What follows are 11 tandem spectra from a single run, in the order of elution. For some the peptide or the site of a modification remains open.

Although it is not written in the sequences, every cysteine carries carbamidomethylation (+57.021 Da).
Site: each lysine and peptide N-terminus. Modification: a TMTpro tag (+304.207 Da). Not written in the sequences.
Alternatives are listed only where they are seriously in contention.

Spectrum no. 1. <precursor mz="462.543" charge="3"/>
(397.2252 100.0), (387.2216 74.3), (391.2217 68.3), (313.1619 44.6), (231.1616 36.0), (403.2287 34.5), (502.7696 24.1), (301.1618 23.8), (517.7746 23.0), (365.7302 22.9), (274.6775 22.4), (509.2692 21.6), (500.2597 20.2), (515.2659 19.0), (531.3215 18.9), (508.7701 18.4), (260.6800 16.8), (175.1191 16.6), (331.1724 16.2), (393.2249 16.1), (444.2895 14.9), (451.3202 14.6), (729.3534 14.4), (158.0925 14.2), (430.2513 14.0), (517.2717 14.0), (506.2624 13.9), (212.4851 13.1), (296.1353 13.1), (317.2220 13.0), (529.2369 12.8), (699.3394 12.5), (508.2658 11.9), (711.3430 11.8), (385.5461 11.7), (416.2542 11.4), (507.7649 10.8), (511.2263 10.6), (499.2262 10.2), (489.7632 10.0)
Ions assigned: y1 +R at 175.1191, b1 2+ +R at 231.1616, b2 2+ +S at 274.6775, y1-NH3 at 158.0925, y3-H3PO4 at 331.1724, b2-NH3 at 531.3215, b4-H3PO4 2+ at 365.7302, b5-H3PO4 2+ at 430.2513
First choice: RSIS[Phospho]ESS[Phospho]R
Posterior probability: 0.65
Other contenders: RSIS[Phospho]ES[Phospho]SR (0.25)
Too few site-determining ions to place the modification firmly.

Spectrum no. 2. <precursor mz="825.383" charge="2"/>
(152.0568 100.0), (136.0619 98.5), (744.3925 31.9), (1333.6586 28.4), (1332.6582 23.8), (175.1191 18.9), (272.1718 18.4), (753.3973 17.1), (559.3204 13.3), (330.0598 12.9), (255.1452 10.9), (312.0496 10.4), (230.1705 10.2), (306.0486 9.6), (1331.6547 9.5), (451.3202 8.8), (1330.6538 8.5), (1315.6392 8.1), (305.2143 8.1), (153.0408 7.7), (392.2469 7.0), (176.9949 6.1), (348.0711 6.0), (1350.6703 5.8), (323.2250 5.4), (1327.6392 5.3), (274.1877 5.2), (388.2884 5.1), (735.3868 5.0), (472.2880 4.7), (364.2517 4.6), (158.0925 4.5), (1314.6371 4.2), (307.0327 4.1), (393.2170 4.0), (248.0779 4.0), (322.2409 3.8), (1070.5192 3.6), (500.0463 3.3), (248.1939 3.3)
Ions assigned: y1 +R at 175.1191, y2 +P at 272.1718, y4 +SI at 472.2880, y5 +S at 559.3204, b1 +S at 392.2469, y1-NH3 at 158.0925, y2-NH3 at 255.1452, a1 at 364.2517, tag ion at 305.2143
First choice: SM[Oxidation]S[Phospho]QQESSIPR
Posterior probability: 0.85
Other contenders: anything else (0.15)
Modified residues: oxidation on M2 and phosphorylation on S3
Cleavages seen: 5 of 10

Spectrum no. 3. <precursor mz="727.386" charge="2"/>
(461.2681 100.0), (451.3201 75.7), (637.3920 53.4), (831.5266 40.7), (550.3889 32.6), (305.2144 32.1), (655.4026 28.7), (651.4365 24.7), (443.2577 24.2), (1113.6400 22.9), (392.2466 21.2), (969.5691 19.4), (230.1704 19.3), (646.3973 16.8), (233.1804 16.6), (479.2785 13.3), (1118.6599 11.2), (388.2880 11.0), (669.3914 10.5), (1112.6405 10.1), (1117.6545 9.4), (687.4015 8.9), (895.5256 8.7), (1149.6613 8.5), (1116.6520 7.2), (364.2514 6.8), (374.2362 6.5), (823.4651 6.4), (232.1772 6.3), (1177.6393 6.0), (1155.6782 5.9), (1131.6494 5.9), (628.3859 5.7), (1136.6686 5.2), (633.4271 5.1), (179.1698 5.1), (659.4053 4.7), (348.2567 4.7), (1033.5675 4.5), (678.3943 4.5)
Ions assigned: y1 +K at 451.3201, y2 +V at 550.3889, y3 +T at 651.4365, y5 +PM[Oxidation] at 895.5256, b1 +S at 392.2466, y3-H2O at 633.4271, y5-CH4SO at 831.5266, b2-H3PO4 at 461.2681, a1 at 364.2514, p-H3PO4 2+ at 678.3943, tag ion at 305.2144
First choice: SS[Phospho]PM[Oxidation]TVK
Posterior probability: 0.95
Modified residues: phosphorylation on S2 and oxidation on M4
Cleavages seen: 5 of 6

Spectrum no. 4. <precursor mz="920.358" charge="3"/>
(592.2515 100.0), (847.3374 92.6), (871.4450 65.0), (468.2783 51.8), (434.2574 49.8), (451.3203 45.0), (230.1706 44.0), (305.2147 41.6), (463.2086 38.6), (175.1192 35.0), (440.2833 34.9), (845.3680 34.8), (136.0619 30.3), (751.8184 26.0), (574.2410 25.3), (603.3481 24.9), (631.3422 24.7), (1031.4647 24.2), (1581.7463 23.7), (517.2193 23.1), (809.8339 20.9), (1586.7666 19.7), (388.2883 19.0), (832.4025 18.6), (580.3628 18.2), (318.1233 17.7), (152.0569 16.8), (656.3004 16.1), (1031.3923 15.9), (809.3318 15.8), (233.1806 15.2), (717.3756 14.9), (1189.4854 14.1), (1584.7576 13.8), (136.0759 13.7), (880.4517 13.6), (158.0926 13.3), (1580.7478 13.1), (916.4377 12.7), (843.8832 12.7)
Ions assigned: y1 +R at 175.1192, y3 +QC at 463.2086, y4 +E at 592.2515, b1 +Y at 468.2783, b2 +Y at 631.3422, y1-NH3 at 158.0926, y2-NH3 at 318.1233, y4-H2O at 574.2410, y7-CH4SO at 847.3374, a1 at 440.2833, a2 at 603.3481, imm Y at 136.0759, tag ion at 305.2147
First choice: YYM[Oxidation]S[Phospho]DDISRDSDGM[Oxidation]DEQCR
Posterior probability: 0.70
Other contenders: YYM[Oxidation]SDDISRDS[Phospho]DGM[Oxidation]DEQCR (0.15); YYM[Oxidation]SDDIS[Phospho]RDSDGM[Oxidation]DEQCR (0.05)
Too few site-determining ions to place the modification firmly.

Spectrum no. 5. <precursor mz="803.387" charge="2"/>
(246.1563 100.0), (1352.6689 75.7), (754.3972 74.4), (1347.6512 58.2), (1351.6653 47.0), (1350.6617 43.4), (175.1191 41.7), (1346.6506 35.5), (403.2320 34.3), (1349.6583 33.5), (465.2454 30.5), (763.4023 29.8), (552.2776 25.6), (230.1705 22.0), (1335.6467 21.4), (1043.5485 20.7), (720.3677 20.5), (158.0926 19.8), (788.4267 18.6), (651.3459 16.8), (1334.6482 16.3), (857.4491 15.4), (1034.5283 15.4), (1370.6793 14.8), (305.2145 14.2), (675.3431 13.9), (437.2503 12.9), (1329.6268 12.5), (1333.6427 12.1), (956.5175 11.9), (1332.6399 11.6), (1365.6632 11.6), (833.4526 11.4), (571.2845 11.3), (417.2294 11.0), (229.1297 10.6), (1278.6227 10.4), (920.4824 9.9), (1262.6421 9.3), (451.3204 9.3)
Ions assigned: y1 +R at 175.1191, y2 +A at 246.1563, y6 at 675.3431, y7 +L at 788.4267, b1 +C at 465.2454, b2 +S at 552.2776, b3 +V at 651.3459, y1-NH3 at 158.0926, y2-NH3 at 229.1297, y5-NH3 at 571.2845, y8-H3PO4 at 857.4491, y9-H3PO4 at 956.5175, y10-H3PO4 at 1043.5485, b4-H3PO4 at 720.3677, b5-H3PO4 at 833.4526, b6-H3PO4 at 920.4824, b7-H3PO4 at 1034.5283, b9-H3PO4 at 1262.6421, a1 at 437.2503, p-H3PO4 2+ at 754.3972, tag ion at 305.2145
First choice: CSVS[Phospho]LSNVEAR
Posterior probability: 0.99
Modified residues: phosphorylation on S4
Cleavages seen: 7 of 10

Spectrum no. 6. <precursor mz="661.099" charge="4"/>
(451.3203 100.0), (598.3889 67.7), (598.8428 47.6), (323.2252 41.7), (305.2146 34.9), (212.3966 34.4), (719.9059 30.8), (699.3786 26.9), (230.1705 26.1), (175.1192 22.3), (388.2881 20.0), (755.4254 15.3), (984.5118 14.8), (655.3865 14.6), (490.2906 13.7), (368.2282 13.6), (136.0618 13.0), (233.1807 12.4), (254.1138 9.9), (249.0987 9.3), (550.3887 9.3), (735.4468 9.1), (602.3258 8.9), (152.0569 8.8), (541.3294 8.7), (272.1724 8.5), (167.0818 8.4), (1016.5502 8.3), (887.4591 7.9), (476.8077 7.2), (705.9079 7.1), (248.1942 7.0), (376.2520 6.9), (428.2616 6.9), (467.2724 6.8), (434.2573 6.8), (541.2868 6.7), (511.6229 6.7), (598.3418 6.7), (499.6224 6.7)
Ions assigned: y1 +K at 451.3203, y2 +F at 598.3889, y3 +H at 735.4468, y3 2+ at 368.2282, b3 2+ +NKT at 476.8077, b4 2+ +E at 541.3294, b5 2+ +D at 598.8428, b6 2+ +L at 655.3865, b7 2+ +E at 719.9059, b8 2+ +A at 755.4254, tag ion at 305.2146
First choice: NKTEDLEATS[Phospho]EHFK
Posterior probability: 0.60
Other contenders: NKTEDLEAT[Phospho]SEHFK (0.35)
Too few site-determining ions to place the modification firmly.

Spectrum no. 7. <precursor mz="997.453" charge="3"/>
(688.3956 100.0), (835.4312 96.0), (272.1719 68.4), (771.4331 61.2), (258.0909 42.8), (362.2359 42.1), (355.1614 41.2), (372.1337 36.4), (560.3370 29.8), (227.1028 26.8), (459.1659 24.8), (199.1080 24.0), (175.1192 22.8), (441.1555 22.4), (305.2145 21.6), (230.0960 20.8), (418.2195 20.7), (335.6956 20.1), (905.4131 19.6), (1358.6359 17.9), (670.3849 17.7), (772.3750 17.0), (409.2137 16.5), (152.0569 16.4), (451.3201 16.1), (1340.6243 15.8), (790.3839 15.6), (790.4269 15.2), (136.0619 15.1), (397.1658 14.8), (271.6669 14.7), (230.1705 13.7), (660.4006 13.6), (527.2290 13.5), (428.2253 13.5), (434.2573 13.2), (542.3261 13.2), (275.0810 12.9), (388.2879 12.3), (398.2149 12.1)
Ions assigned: y1 +R at 175.1192, y2 +P at 272.1719, b1 +G at 362.2359, b3 +PT at 560.3370, b4 +Q at 688.3956, b5 +M[Oxidation] at 835.4312, y4-H3PO4 at 428.2253, y7-H3PO4 at 790.3839, y8-H3PO4 at 905.4131, y12-H3PO4 at 1358.6359, b3-H2O at 542.3261, b4-H2O at 670.3849, b5-CH4SO at 771.4331, a4 at 660.4006, int PT at 199.1080, int PE at 227.1028, int PC-CO at 230.0960, int PC at 258.0909, int CN at 275.0810, int QPE at 355.1614, int PCN at 372.1337, int PCNS at 459.1659, tag ion at 305.2145
First choice: GPTQM[Oxidation]PCNSLQPEQVDSFQSS[Phospho]PR
Posterior probability: 0.75
Other contenders: GPTQM[Oxidation]PCNSLQPEQVDSFQS[Phospho]SPR (0.10)
Too few site-determining ions to place the modification firmly.

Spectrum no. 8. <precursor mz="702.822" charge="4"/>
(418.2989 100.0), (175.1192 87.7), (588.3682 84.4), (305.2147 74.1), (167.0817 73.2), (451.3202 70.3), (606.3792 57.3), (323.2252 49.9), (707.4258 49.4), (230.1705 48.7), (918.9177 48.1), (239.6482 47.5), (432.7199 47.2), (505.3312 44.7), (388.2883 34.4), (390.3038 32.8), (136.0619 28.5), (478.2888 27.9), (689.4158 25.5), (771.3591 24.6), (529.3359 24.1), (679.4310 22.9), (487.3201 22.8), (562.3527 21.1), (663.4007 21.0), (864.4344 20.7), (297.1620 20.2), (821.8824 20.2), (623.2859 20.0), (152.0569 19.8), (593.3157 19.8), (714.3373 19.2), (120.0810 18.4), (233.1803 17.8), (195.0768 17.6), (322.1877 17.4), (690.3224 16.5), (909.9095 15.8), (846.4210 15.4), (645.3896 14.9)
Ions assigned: y1 +R at 175.1192, y3 +FR at 478.2888, y3 2+ at 239.6482, y4 +D at 593.3157, y4 2+ at 297.1620, y7 +GVD at 864.4344, y7 2+ at 432.7199, y10 2+ +HED at 623.2859, b1 +L at 418.2989, b2 +S at 505.3312, b3 +T at 606.3792, b4 +T at 707.4258, y7-H2O at 846.4210, y12-H3PO4 2+ at 714.3373, y13-H3PO4 2+ at 771.3591, y14-H3PO4 2+ at 821.8824, b2-H2O at 487.3201, b3-H2O at 588.3682, b4-H2O at 689.4158, a1 at 390.3038, a4 at 679.4310, imm F at 120.0810, tag ion at 305.2147
First choice: LSTTPS[Phospho]PTNS[Phospho]LHEDGVDDFRR
Posterior probability: 0.95
Modified residues: phosphorylation on S6 and phosphorylation on S10
Cleavages seen: 9 of 20

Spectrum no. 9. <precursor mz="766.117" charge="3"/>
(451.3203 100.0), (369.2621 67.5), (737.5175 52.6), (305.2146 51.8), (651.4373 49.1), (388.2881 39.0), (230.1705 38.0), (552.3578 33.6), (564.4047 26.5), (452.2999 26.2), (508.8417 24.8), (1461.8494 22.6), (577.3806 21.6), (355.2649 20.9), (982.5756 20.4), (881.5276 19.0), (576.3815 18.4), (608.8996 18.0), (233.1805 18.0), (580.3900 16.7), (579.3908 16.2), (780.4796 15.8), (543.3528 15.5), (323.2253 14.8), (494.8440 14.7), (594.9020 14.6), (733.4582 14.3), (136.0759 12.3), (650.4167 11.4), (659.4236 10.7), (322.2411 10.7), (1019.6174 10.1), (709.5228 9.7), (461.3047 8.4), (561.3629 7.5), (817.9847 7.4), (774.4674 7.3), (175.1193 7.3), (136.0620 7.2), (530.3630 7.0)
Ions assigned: y1 +K at 451.3203, y2 +L at 564.4047, y3 +S at 651.4373, y4 +E at 780.4796, y5 +T at 881.5276, y6 +T at 982.5756, b1 +K at 737.5175, b1 2+ at 369.2621, y11-H3PO4 at 1461.8494, b3-H3PO4 2+ at 452.2999, b4-H3PO4 2+ at 508.8417, b5-H3PO4 2+ at 552.3578, b6-H3PO4 2+ at 608.8996, b7-H3PO4 2+ at 659.4236, b9-H3PO4 2+ at 774.4674, b10-H3PO4 2+ at 817.9847, a1 at 709.5228, p-H3PO4 3+ at 733.4582, tag ion at 305.2146
First choice: KPS[Phospho]ISITTESLK
Posterior probability: 0.85
Other contenders: KPSIS[Phospho]ITTESLK (0.10)
Too few site-determining ions to place the modification firmly.
Modified residues: phosphorylation on S3
Cleavages seen: 7 of 11

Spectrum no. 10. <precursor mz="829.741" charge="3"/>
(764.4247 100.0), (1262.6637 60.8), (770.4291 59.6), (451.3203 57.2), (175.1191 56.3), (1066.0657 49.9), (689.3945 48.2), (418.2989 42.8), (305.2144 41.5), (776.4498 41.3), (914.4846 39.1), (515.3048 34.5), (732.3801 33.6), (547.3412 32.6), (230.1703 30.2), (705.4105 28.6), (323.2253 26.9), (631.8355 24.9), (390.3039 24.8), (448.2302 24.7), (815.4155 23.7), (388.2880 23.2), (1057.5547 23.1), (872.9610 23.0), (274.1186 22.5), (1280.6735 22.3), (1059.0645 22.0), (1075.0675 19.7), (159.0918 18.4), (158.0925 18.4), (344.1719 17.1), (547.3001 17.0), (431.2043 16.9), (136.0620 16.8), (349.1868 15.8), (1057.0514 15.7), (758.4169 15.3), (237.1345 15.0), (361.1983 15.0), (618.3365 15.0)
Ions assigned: y1 +R at 175.1191, y2 +W at 361.1983, y3 +S at 448.2302, y4 +V at 547.3001, y5 +A at 618.3365, y6 +N at 732.3801, b1 +L at 418.2989, b2 +E at 547.3412, b4 +TG at 705.4105, b5 +A at 776.4498, b7 2+ +PR at 515.3048, y1-NH3 at 158.0925, y2-NH3 at 344.1719, y3-NH3 at 431.2043, y7-H3PO4 at 815.4155, y8-H3PO4 at 914.4846, b11-H3PO4 2+ at 689.3945, a1 at 390.3039, int SW at 274.1186, imm W at 159.0918, tag ion at 305.2144
First choice: LETGAPRPPAT[Phospho]VT[Phospho]NAVSWR
Posterior probability: 0.99
Modified residues: phosphorylation on T11 and phosphorylation on T13
Cleavages seen: 11 of 18

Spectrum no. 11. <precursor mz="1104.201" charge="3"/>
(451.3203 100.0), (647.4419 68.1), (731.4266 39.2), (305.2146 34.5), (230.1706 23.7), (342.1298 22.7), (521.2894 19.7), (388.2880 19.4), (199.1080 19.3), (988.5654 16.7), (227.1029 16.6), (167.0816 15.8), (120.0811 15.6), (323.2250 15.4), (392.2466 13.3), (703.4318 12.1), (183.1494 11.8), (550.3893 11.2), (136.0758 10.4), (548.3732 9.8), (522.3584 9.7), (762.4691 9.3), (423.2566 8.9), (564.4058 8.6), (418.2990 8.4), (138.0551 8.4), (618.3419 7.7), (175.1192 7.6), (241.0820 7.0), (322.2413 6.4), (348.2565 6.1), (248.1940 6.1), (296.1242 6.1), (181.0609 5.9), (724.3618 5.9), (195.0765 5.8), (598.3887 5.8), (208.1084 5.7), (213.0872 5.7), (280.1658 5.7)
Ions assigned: y1 +K at 451.3203, y2 +V at 550.3893, y3 +P at 647.4419, y4 +D at 762.4691, y6 +PE at 988.5654, b1 +S at 392.2466, b2 +E at 521.2894, b3 +P at 618.3419, b4 +L at 731.4266, a4 at 703.4318, int EP-CO at 199.1080, int DP at 213.0872, int EP at 227.1029, int PED at 342.1298, imm F at 120.0811, tag ion at 305.2146
First choice: SEPLPT[Phospho]FNQFS[Phospho]PISSPEPEDPVK
Posterior probability: 0.30
Other contenders: SEPLPTFNQFS[Phospho]PISS[Phospho]PEPEDPVK (0.20); SEPLPT[Phospho]FNQFSPISS[Phospho]PEPEDPVK (0.20); SEPLPTFNQFS[Phospho]PIS[Phospho]SPEPEDPVK (0.05); anything else (0.25)
Too few site-determining ions to place the modification firmly.

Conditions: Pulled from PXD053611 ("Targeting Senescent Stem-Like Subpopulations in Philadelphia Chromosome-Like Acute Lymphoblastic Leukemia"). The sample under study is from Mus musculus. Experimental condition: run type: fraction series; material: leukemia cells from xenograft; health: CRLF2-rearranged Ph-like B-cell acute lymphoblastic leukemia; treatment: ruxolitinib in vivo; extract: TiO2 phosphopeptide enrichment; mixed channels: ruxolitinib 0, 3, 7, 28, 56 days in two xenograft models; fraction: 10. Protease for the digest: trypsin. Instrument used: Q Exactive HF. Fragmentation used: HCD.